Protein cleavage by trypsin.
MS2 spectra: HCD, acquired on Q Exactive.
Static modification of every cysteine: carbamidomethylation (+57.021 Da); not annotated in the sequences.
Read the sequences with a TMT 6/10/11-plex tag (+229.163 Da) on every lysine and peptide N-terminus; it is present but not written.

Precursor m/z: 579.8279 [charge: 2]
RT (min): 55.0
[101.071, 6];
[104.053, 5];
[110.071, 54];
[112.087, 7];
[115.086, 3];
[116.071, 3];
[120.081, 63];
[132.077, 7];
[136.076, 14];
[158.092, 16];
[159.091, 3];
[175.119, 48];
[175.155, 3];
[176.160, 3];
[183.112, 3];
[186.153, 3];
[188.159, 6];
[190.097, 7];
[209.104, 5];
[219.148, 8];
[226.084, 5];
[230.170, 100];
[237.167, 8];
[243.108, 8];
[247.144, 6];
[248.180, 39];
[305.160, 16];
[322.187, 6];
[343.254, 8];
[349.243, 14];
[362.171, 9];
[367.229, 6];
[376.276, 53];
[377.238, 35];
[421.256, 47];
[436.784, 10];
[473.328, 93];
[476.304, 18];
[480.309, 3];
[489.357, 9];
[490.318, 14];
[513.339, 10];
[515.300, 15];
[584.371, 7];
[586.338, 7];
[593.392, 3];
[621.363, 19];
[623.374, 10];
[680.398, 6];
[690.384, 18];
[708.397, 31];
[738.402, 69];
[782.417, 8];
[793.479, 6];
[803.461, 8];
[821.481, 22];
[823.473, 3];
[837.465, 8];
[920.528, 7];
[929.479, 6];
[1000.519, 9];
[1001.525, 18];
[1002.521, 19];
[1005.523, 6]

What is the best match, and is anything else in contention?
1) FVFDVFR: 99%

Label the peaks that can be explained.
tag ion 230.170
b4 738.402
Imm-F 120.081
y1 175.119
y3 421.256
b1 377.238
b2 476.304
y1-NH3 158.092
y2-NH3 305.160
a1 349.243
b3 623.374
int VFD 362.171
b5 837.465
y6 782.417
Imm-R-NH3 112.087
y2 322.187

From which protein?
UDP-N-acetylhexosamine pyrophosphorylase-like protein 1 (UAP1L1, Q3KQV9), residues 384 to 390.

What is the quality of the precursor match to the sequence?
The m/z should be 579.8291 in theory, so the error is -2.0 ppm.

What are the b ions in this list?
b1, b2, b3, b4 and b5.

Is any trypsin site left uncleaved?
Count: 0.